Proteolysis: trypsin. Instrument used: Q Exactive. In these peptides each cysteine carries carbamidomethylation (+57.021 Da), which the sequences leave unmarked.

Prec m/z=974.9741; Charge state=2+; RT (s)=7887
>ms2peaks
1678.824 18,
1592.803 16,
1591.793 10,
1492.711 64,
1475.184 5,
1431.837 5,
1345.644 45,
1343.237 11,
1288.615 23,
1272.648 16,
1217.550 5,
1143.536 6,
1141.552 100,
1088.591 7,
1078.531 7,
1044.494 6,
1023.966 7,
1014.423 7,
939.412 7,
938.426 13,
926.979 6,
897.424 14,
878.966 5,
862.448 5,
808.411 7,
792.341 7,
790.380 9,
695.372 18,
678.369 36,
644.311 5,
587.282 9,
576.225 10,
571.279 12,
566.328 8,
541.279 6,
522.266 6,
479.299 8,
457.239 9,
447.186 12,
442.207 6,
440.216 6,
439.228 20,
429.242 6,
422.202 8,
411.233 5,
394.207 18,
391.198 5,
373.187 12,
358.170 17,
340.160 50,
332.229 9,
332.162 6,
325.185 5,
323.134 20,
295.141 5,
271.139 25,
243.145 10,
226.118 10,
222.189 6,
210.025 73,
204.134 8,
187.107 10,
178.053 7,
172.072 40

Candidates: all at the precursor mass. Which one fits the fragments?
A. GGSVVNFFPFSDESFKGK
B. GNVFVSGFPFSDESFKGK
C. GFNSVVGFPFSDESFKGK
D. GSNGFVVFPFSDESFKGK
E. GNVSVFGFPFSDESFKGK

E fits best. b and y ions matched in the spectrum: 11 for A, 15 for B, 12 for C, 11 for D and 18 for E.

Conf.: 99%
Peak labels: 172.072 b2, 187.107 y2-NH3, 204.134 y2, 243.145 a3, 271.139 b3, 332.162 internal-PFS, 332.229 y3, 340.160 b4-H2O, 358.170 b4, 391.198 internal-SVFG, 429.242 a5, 439.228 b5-H2O, 440.216 b5-NH3, 447.186 internal-PFSD, 457.239 b5, 479.299 y4, 566.328 y5, 571.279 y10^2, 576.225 internal-PFSDE, 587.282 b6-NH3, 644.311 b7-NH3, 695.372 y6, 790.380 b8-H2O, 897.424 y8, 1044.494 y9, 1141.552 y10, 1288.615 y11, 1345.644 y12, 1492.711 y13, 1591.793 y14, 1592.803 y14+i, 1678.824 y15